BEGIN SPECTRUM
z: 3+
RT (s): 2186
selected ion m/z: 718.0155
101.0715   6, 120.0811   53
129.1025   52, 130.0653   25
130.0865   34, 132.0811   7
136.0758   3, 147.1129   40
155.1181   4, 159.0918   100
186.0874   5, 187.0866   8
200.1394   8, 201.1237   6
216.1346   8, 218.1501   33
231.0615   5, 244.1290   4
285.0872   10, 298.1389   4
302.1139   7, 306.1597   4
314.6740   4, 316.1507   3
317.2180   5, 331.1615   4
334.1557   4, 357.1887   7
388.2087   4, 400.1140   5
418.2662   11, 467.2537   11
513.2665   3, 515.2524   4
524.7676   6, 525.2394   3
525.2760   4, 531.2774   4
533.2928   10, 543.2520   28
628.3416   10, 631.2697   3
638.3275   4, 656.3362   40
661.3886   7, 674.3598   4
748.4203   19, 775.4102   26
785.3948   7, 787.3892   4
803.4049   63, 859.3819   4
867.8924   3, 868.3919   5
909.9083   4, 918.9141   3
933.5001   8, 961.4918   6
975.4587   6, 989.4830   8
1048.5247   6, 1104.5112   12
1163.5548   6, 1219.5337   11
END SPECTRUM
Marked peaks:
147.1129 y1 +K
218.1501 y2 +A
317.2180 y3 +V
418.2662 y4 +T
533.2928 y5 +D
661.3886 y6 +K
748.4203 y7 +S
933.5001 y9 +GQ
467.2537 y9++
1048.5247 y10 +D
524.7676 y10++
1163.5548 y11 +D
357.1887 b3 +EAR
543.2520 b5 +GE
656.3362 b6 +L
803.4049 b7 +F
989.4830 b8 +W
1104.5112 b9 +D
1219.5337 b10 +D
867.8924 b15++
129.1025 y1-H2O
130.0865 y1-NH3
200.1394 y2-H2O
201.1237 y2-NH3
525.2394 b5-H2O
638.3275 b6-H2O
785.3948 b7-H2O
859.3819 b15-NH3++
909.9083 b16-NH3++
628.3416 a6
775.4102 a7
961.4918 a8
186.0874 int. GQ
216.1346 int. SK
231.0615 int. DD
244.1290 int. KD
298.1389 int. DTV-H2O
302.1139 int. WD
306.1597 int. FW-CO
316.1507 int. DTV
331.1615 int. SKD
334.1557 int. FW
101.0715 Imm-Q
120.0811 Imm-F
159.0918 Imm-W
868.3919 b15++ 13C
Candidates: {"EARGELFWDDGQSKDTVAK": "99%"}
PTMs: none
Bond coverage: 14 of 18
Protein's organism: Mus musculus
Neutral mass: 2151.025 Da
Order not fixed by the main ion series: E1-R3, G4-E5, G11-Q12

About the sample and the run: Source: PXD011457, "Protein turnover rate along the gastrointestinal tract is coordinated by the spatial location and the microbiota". The material is from Mus musculus. Experimental condition: fraction: SAX fraction pH 3. Digestion of the proteins employed trypsin. Fragmentation used: HCD.